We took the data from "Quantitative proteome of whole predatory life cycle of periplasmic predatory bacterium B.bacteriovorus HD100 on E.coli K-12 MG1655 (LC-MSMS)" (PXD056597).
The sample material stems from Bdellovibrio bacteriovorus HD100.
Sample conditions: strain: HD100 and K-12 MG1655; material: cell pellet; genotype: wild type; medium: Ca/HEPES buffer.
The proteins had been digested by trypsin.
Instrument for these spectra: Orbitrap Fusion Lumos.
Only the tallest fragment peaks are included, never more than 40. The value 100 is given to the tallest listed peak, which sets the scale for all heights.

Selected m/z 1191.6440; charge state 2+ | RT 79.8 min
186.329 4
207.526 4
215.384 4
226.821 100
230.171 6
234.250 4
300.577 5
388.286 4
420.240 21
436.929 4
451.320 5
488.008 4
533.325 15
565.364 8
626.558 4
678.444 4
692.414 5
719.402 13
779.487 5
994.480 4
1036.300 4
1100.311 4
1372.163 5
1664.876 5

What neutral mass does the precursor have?
Using (m/z − 1.00728) × 2, the mass is 2381.273 Da.

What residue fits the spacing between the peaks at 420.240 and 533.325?
Subtraction gives 113.085, which matches the residue mass of leucine or isoleucine (L/I) (113.084).

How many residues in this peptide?
15 amino acid residues.

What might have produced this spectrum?
[+304.2071]-DIWPSSQEIQDTINK[+304.2071]
Estimated confidence: 99%
Alternative assignments: none in contention

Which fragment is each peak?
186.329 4 n/a
207.526 4 n/a
215.384 4 n/a
226.821 100 n/a
230.171 6 n/a
234.250 4 n/a
300.577 5 n/a
388.286 4 n/a
420.240 21 b1
436.929 4 n/a
451.320 5 y1
488.008 4 n/a
533.325 15 b2
565.364 8 y2
626.558 4 n/a
678.444 4 y3
692.414 5 n/a
719.402 13 b3
779.487 5 y4
994.480 4 n/a
1036.300 4 n/a
1100.311 4 n/a
1372.163 5 n/a
1664.876 5 n/a

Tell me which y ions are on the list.
y1, y2, y3 and y4.

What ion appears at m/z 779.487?
m/z 779.487 = y4; the last 4 residues (TINK), charge 1+.